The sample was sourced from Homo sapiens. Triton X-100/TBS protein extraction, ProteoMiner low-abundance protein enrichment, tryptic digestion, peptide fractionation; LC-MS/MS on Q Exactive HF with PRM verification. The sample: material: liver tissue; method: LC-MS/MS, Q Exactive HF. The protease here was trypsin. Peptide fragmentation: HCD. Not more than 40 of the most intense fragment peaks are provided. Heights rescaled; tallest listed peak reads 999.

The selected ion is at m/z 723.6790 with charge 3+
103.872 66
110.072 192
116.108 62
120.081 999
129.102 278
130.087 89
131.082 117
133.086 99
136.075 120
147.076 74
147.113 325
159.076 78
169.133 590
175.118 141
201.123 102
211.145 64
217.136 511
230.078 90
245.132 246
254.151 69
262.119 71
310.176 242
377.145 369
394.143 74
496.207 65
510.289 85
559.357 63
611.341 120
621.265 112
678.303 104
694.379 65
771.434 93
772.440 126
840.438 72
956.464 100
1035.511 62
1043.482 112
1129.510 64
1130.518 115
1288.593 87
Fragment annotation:
147.113 → y_1 +K
310.176 → y_2 +Y
510.289 → y_4 +SL
611.341 → y_5 +T
956.464 → y_8 +DTQ[Deamidated]
1043.482 → y_9 +S
1130.518 → y_10 +S
1288.593 → y_12 +SA
245.132 → b_2 +LM
621.265 → b_5 +FND
129.102 → y_1-18
130.087 → y_1-17
147.076 → y_2-17^2
217.136 → a_2
131.082 → int. SA-28
159.076 → int. SA
201.123 → int. LS
230.078 → int. ND
262.119 → int. FN
377.145 → int. FND
120.081 → Imm-F
136.075 → Imm-Y
Assignment: LMFNDFLSASSDTQ[Deamidated]TSLYK (confidence 70%); LMFNDFLSASSDTQTSLYK picked at isotope +1 (confidence 20%)
Measured neutral mass: 2168.015 Da